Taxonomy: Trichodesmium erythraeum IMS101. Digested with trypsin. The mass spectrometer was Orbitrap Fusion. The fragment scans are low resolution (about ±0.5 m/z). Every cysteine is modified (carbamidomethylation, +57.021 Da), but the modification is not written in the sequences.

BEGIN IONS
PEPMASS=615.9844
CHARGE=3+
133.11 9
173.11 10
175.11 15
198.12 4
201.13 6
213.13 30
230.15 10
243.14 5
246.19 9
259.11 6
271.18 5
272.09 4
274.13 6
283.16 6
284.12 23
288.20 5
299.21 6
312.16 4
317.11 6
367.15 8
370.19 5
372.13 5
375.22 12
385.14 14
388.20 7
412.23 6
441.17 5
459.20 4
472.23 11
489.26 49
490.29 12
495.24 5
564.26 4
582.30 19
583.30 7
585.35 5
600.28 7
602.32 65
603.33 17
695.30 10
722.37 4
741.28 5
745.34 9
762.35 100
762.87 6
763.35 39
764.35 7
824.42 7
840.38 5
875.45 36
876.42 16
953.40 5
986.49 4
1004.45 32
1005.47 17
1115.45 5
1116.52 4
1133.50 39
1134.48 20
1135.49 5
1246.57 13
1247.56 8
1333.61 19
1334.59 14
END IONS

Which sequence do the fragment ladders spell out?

Precursor at m/z 615.9844 and 3+, hence neutral mass 1844.931 Da.

y-ion series, C-terminus onward, starting at 19.018 (water plus a proton):
y1 175.11: +156.09 = R
y2 288.20: +113.09 = L/I
y3 375.22: +87.02 = S
y4 489.26: +114.04 = N
y5 602.32: +113.06 = L/I
y6 762.35: +160.03 = C(+57.02)
y7 875.45: +113.10 = L/I
y8 1004.45: +129.00 = E
y9 1133.50: +129.05 = E
y10 1246.57: +113.07 = L/I
y11 1333.61: +87.04 = S
From the final y ion to the full peptide (MH+): 512.33 = an unresolved gap

b ions in order from the N-terminus, measured from a proton (1.007):
b2 213.13: +212.12 = tentatively D + P, or L/I + V, order unknown
b3 284.12: +70.99 = A
b4 385.14: +101.02 = T
b6 600.28: +215.14 = tentatively K/Q + S, or N + T, order unknown

Given the precursor mass, the b ion at 385.14 and the y ion at 1333.61 break bonds that are 128.20 apart: K/Q

That gives (212.12 Da)AT(K/Q)SLEELCLNSLR; these steps do not settle the rest. Leu and Ile weigh the same, so both are written L.

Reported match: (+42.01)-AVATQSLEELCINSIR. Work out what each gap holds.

(+42.01)-AV weighs 212.116, for the gap of 212.12.
Its calculated mass is 1844.930 Da, and the precursor gives 1844.931.

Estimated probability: 99%
Assignments:
- y1, 175.11
- b2, 213.13
- y2-17, 271.18
- b3, 284.12
- y2, 288.20
- b4-18, 367.15
- y3, 375.22
- b4, 385.14
- y4-17, 472.23
- y4, 489.26
- y4 13C, 490.29
- b5-18, 495.24
- b6-18, 582.30
- y5-17, 585.35
- b6, 600.28
- y5, 602.32
- y5 13C, 603.33
- b7-18, 695.30
- y12-18(2+), 722.37
- y6-17, 745.34
- y6, 762.35
- b8-18, 824.42
- y7, 875.45
- y7 13C, 876.42
- b9-18, 953.40
- y8-18, 986.49
- y8, 1004.45
- y8 13C, 1005.47
- y9, 1133.50
- y9 13C, 1134.48
- y10, 1246.57
- y10 13C, 1247.56
- y11, 1333.61
- y11 13C, 1334.59